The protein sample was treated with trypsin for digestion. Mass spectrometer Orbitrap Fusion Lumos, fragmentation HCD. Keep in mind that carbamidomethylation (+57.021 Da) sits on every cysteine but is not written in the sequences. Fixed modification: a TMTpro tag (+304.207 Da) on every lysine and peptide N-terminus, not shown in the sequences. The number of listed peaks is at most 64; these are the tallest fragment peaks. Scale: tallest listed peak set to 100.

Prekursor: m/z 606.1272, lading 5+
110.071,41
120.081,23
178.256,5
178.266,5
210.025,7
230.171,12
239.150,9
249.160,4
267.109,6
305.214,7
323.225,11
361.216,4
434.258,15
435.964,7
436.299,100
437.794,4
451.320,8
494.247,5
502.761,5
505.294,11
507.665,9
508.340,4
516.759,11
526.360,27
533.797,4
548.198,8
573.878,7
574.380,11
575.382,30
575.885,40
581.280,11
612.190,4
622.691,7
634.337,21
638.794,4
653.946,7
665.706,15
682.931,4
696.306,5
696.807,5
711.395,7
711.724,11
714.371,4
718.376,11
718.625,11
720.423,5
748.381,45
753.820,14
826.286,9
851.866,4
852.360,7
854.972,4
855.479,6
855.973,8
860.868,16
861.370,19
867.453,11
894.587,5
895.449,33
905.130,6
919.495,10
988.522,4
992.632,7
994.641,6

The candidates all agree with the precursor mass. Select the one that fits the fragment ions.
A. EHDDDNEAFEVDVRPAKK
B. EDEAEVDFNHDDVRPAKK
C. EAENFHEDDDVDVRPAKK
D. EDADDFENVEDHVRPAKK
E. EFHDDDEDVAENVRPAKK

C, namely EAENFHEDDDVDVRPAKK. Matched ions (b and y): 8 for A, 6 for B, 19 for C, 6 for D and 7 for E.

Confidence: 99%
Assignments:
y(6)^3+	436.299
b(4)	748.381
Imm-H	110.071
b(5)	895.449
y(4)^2+	526.360
Imm-F	120.081
b(3)	634.337
b(12)^2+ isotope	861.370
b(12)^2+	860.868
b(1)	434.258
y(12)^3+	665.706
b(10)^2+	753.820
a(5)	867.453
b(2)	505.294
b(7)^2+	581.280
y(13)^3+ isotope	711.724
b(6)^2+	516.759
y(8)^3+	507.665
y(1)	451.320
y(13)^3+	711.395
y(6)^2+	653.946
tag ion	305.214
b(12)-17^2+	852.360
y(11)^3+	622.691
HE internal	267.109
b(9)^2+ isotope	696.807
b(9)^2+	696.306
b(8)^2+	638.794
b(12)-18^2+	851.866